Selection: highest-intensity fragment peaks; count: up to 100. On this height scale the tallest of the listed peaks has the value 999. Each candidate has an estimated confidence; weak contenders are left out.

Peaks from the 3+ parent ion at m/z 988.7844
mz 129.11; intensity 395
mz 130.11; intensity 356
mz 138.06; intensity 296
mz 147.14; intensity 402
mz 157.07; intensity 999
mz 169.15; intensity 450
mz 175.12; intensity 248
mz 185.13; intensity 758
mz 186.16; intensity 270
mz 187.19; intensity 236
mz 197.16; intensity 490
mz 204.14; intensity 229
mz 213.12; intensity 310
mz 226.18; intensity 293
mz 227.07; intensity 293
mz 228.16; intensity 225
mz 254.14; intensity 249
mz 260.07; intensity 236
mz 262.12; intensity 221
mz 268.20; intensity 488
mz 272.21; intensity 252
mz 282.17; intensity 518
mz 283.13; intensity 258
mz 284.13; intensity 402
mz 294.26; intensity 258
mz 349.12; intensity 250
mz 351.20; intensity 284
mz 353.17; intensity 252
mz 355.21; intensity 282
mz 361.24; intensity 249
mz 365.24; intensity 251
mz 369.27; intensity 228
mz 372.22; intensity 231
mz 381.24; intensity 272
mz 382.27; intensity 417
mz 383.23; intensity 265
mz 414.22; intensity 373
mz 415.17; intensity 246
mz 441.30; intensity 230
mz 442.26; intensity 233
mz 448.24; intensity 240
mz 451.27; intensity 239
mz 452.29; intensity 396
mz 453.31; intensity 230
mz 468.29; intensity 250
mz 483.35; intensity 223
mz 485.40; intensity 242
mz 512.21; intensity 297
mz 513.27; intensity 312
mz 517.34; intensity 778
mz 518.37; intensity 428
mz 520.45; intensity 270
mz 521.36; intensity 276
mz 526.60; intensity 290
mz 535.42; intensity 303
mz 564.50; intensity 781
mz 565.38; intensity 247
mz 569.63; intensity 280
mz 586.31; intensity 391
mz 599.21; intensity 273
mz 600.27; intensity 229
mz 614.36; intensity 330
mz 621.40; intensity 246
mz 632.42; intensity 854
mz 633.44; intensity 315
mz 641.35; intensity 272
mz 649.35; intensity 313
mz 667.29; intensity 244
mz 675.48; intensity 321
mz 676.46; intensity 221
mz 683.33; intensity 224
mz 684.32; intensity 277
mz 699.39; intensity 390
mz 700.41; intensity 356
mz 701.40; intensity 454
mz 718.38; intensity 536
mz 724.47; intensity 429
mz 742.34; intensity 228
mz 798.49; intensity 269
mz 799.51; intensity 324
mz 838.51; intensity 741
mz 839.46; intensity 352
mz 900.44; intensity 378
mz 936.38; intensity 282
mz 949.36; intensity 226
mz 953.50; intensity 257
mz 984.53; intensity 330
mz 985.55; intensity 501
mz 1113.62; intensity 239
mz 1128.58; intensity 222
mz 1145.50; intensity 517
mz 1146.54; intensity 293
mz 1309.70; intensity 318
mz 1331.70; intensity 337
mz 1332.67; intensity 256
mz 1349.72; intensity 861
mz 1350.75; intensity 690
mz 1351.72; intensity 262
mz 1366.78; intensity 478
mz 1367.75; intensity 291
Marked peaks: [(147.14, "y1 +K"), (361.24, "y3 +TL"), (448.24, "y4 +S"), (535.42, "y5 +S"), (268.20, "y5++"), (632.42, "y6 +P"), (799.51, "y7 +S[Phospho]"), (936.38, "y8 +H"), (724.47, "y13++"), (185.13, "b2 +SP"), (282.17, "b3 +P"), (381.24, "b4 +V"), (452.29, "b5 +A"), (599.21, "b6 +M[Oxidation]"), (900.44, "b9 +ETA"), (1145.50, "b12 +STG"), (129.11, "y1-H2O"), (701.40, "y7-H3PO4"), (953.50, "y9-H3PO4"), (1349.72, "y13-H3PO4"), (157.07, "a2"), (254.14, "a3"), (838.51, "y8-H3PO4 or y24+++"), (633.44, "y6 isotope"), (1350.75, "y13-H3PO4 isotope")]
Possible peptides: {"SPPVAM[Oxidation]ETASTGMAAVPDALDHS[Phospho]PSSTLK": "90%"}
PTMs: oxidation on M6 and phosphorylation on S23 | Elemental formula: C121H199N32O48PS2 | Explained intensity: 34% | Cleavages seen: 15 of 28 | Residues whose order the peaks leave open: S1-P2, E7-A9, S10-G12, M13-V16, P17-D21, T27-L28

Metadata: The sample is from Mus musculus. Instrument: Orbitrap Fusion Lumos. Fragments were measured at unit resolution, so match them within 0.5 m/z.